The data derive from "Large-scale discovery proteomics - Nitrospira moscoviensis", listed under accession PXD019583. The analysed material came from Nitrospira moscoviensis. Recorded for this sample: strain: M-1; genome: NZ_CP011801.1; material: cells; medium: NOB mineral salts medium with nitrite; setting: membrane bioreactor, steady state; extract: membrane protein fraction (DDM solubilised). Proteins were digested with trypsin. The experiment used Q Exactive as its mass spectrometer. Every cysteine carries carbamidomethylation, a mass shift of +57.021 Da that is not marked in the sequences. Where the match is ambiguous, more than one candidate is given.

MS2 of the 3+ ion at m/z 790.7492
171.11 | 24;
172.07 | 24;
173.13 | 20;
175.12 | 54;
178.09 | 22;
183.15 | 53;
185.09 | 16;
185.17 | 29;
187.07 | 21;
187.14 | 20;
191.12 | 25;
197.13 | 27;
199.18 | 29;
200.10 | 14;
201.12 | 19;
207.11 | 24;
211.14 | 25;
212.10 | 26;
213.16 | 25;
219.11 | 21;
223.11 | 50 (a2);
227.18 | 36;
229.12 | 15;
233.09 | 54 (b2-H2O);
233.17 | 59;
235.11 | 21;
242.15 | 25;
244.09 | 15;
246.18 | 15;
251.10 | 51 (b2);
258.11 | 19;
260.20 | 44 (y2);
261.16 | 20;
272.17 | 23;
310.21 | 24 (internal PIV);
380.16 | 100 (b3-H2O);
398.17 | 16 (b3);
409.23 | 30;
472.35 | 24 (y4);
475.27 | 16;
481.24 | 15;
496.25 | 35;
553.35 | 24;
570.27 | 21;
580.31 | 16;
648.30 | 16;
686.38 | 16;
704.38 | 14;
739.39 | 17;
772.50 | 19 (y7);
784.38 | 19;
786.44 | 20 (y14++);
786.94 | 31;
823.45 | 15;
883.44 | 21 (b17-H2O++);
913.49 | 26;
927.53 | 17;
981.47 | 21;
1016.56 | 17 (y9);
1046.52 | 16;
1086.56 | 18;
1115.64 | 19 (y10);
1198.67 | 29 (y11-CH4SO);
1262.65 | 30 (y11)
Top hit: YSFLGSGSPIVM[Oxidation]VEDKGDLVIK
Match confidence: 0.90
Modified residues: oxidation on M12
Monoisotopic mass: 2369.2189 Da
Precursor error: +2.9 ppm
Share of listed intensity explained: 31%
Bonds covered: 9 of 21
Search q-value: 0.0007
Measured neutral mass: 2369.226 Da